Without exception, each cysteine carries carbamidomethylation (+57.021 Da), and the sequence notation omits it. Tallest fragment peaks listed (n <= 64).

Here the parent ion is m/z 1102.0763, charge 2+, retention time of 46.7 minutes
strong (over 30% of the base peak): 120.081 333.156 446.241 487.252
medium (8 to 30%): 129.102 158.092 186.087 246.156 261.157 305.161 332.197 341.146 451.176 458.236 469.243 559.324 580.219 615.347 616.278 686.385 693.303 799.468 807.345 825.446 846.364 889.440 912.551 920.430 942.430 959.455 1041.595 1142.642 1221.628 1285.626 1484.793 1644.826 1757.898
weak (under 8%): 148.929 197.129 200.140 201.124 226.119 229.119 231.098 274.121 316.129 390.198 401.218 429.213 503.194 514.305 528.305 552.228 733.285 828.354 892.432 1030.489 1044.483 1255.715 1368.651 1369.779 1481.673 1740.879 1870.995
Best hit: NAFLLCDNLTEIIAKPENK
Confidence in the match: 0.99
Molecular formula: C97H159N25O31S; Calculated mass: 2202.1355 Da; Precursor error: +1.2 ppm; Explained intensity: 68%; Bonds covered: 16 of 18
Peak annotations: 333.156 = b3, 487.252 = y4, 120.081 = F immonium, 446.241 = b4, 686.385 = y6, 615.347 = y5, 1644.826 = y14, 261.157 = y2, 186.087 = b2, 799.468 = y7, 1142.642 = y10, 912.551 = y8, 1757.898 = y15, 1484.793 = y13, 129.102 = y1-H2O, 305.161 = a3, 158.092 = a2, 1041.595 = y9, 559.324 = b5, 469.243 = y4-H2O, 332.197 = AFL internal, 341.146 = PEN internal, 1870.995 = y16, 1255.715 = y11, 503.194 = LCDN internal, 231.098 = TE internal, 390.198 = y3, 1369.779 = y12, 1044.483 = b9-NH3, 1740.879 = y15-NH3, 316.129 = b3-NH3, 429.213 = b4-NH3, 274.121 = LC internal, 200.140 = AK internal

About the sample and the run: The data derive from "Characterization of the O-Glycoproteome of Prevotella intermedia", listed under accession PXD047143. The analysed material came from Prevotella intermedia ATCC 25611 = DSM 20706. Sample conditions: strain: ATCC 25611. Protein digestion was performed with trypsin. The peptides were measured on Orbitrap Fusion Lumos.